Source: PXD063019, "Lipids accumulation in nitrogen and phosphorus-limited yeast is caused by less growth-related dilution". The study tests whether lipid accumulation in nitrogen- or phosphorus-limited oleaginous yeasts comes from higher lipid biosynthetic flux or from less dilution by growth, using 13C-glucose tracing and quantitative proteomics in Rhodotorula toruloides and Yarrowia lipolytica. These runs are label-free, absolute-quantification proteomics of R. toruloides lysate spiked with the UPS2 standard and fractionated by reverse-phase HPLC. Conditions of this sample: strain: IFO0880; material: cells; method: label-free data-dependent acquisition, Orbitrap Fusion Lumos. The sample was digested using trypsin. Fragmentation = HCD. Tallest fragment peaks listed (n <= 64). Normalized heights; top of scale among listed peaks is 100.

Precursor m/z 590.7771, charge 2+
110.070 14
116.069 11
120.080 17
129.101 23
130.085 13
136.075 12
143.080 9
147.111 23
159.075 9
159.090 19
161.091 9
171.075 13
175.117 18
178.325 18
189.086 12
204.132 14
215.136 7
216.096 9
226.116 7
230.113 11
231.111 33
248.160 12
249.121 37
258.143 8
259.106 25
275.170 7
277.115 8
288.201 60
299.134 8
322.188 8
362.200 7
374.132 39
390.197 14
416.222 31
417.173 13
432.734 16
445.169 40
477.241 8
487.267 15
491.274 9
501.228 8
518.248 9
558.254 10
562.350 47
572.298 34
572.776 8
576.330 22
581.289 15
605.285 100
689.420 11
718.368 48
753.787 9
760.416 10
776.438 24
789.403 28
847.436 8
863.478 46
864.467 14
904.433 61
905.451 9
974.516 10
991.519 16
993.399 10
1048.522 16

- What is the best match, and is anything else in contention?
  EFDALSQQDK
P(correct): 98%

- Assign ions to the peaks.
  120.080,immonium F
129.101,y1-18
130.085,y1-17
147.111,y1
249.121,a2
259.106,b2-18
277.115,b2
374.132,b3-18
390.197,y3
445.169,b4-18
501.228,y4-17
518.248,y4
558.254,b5-18
605.285,y5
718.368,y6
789.403,y7
904.433,y8